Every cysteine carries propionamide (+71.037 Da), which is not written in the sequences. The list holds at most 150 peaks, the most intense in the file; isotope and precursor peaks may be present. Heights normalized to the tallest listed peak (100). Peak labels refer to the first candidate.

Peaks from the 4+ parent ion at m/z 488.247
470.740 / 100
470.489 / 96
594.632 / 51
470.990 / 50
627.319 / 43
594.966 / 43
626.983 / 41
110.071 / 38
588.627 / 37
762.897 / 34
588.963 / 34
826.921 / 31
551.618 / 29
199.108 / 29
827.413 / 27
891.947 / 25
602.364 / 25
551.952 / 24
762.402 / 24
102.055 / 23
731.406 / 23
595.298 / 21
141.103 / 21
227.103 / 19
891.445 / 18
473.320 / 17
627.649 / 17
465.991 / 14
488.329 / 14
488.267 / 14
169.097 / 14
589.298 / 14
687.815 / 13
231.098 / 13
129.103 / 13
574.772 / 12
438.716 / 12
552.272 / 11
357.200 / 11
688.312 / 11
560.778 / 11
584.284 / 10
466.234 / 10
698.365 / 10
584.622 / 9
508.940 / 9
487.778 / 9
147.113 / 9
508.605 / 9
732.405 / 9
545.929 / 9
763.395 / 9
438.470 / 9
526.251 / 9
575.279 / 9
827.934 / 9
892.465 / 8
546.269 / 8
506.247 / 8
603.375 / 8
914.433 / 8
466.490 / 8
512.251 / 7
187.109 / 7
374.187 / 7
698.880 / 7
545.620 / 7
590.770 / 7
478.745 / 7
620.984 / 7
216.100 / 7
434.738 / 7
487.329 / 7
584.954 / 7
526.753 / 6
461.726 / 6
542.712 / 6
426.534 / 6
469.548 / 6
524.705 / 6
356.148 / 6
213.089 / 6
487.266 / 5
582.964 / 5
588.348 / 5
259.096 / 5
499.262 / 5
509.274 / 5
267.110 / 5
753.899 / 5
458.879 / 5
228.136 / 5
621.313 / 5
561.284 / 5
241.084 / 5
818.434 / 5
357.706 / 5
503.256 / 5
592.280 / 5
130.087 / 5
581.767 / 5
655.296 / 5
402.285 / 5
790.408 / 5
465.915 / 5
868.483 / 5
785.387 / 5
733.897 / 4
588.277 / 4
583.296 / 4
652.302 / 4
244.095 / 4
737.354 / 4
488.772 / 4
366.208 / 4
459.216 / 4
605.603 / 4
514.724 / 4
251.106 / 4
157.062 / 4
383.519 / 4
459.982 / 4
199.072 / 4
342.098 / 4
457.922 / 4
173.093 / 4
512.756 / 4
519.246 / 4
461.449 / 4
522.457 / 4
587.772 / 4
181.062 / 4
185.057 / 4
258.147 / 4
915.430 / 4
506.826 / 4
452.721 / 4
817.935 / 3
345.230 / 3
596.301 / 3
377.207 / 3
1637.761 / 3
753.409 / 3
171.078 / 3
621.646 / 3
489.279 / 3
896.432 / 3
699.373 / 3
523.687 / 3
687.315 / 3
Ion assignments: y1 +K = 147.113; y3 +VR = 402.285; y4 +A = 473.320; y5 +E = 602.364; y6 +E = 731.406; y6^2 = 366.208; y7^2 +H = 434.738; y8^2 +E = 499.262; y11^2 +LRE = 698.365; y11^3 = 465.915; y12^2 +A = 733.897; y13^2 +G = 762.402; y13^3 = 508.605; y14^2 +E = 826.921; y14^3 = 551.618; y15^2 +E = 891.445; y15^3 = 594.632; y16^3 +P = 626.983; y16^4 = 470.489; b2 +AP = 169.097; y1-H2O = 129.103; y1-NH3 = 130.087; y6-H2O^2 = 357.200; a2 = 141.103; internal PEE = 356.148; imm E = 102.055; imm H = 110.071; y16^4+i = 470.740; y16^4+2i = 470.990; y13^3+i = 508.940; y13^3+2i = 509.274; y14^3+i = 551.952; y15^3+i = 594.966; y15^3+2i = 595.298; y16^3+i = 627.319; y16^3+2i = 627.649; y6+i = 732.405; y13^2+i = 762.897; y13^2+2i = 763.395; y15^2+i = 891.947
Hits: {"APEEGALREEHEEAVRK": "99%"}
Calculated monoisotopic mass: 1948.9603 Da | Intensity explained: 54% | Bonds covered: 13 of 16 | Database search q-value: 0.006 | Order taken from the database: L7-E9, V15-R16

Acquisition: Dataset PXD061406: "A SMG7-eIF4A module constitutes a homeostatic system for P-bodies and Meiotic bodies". The sample was prepared from Arabidopsis thaliana. The digest was prepared with trypsin. These are HCD spectra acquired on LTQ Orbitrap Elite.